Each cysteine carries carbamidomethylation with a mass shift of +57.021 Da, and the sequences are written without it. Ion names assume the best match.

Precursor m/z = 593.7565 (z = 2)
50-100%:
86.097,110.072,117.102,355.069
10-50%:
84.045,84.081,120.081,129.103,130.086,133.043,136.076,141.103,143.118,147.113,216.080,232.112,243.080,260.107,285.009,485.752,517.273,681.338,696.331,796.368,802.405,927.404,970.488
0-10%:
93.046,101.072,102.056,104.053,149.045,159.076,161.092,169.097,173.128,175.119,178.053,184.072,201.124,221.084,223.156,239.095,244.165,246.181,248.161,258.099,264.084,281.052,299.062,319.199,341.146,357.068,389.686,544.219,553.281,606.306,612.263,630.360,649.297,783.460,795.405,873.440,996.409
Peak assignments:
147.11 y1 +K
246.18 y2 +V
553.28 y4 +CF
681.34 y5 +Q
796.37 y6 +D
927.40 y7 +M
544.22 y8(2+) +C
260.11 b2 +VC
129.10 y1-H2O
130.09 y1-NH3
389.69 y6-H2O(2+)
232.11 a2
84.05 imm. Q-NH3
84.08 imm. K-NH3
101.07 imm. Q
104.05 imm. M
120.08 imm. F
133.04 imm. C(cam)
Suggested sequence: VCMDQCFVK [0.99]
Formula: C49H79N13O15S3
Monoisotopic mass: 1185.4981 Da
Bonds covered: 7 of 8
From protein: Alanine racemase (alr, O25595)
Residues: 317-325
Precursor neutral mass: 1185.498 Da
Residues the ladder does not order: C6-F7

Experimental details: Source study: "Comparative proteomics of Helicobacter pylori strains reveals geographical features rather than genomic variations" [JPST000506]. Recorded for this sample: organism: Helicobacter pylori. Cleaved with trypsin.